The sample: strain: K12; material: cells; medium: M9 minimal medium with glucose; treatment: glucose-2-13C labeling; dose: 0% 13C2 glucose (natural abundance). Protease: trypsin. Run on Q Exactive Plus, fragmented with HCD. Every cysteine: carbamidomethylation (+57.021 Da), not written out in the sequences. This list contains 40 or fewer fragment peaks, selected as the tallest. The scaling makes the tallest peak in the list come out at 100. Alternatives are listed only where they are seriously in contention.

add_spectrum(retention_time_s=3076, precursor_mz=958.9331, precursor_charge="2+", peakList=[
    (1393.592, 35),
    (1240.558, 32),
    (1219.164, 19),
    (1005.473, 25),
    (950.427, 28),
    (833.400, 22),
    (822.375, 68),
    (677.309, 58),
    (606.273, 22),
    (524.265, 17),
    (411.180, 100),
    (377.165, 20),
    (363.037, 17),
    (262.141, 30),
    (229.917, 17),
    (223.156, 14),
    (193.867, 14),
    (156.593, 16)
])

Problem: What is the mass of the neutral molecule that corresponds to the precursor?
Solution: Evaluating 2 × (m/z − 1.00728) gives 1915.852 Da.

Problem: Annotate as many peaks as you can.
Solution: 262.141 = y2 | 377.165 = y3 | 606.273 = y5 | 677.309 = y6 | 833.400 = y8 | 1393.592 = y13 | 822.375 = y15²⁺ | 411.180 = b3 | 524.265 = b4 | 1240.558 = b11 | 950.427 = parent-NH3²⁺

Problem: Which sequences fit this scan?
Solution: ICHLNNCATGVATQDDK - 99%

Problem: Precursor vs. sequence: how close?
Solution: Against the calculated m/z of 958.9331, the error is 0.0 ppm.